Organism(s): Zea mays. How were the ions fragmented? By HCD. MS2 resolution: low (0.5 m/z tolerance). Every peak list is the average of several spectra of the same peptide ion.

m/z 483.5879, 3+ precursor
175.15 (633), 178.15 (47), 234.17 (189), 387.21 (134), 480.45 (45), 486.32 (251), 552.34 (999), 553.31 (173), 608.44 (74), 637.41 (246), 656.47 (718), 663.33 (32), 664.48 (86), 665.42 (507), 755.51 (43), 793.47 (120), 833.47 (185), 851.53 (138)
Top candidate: LHEGDLQGLVDPR (confidence 0.99)
Modified residues: none
Molecular formula: C62H101N19O21
Intensity explained: 90%
Residues whose order the peaks leave open: L1-D5, G8-L9, D11-P12
Peaks accounted for: y1 175.15; b2-17 234.17; y3 387.21; y4 486.32; b5 552.34; b5 isotope 553.31; a6 or b12^2+ 637.41; y6 656.47; b6 665.42; b7 793.47; b8-17 833.47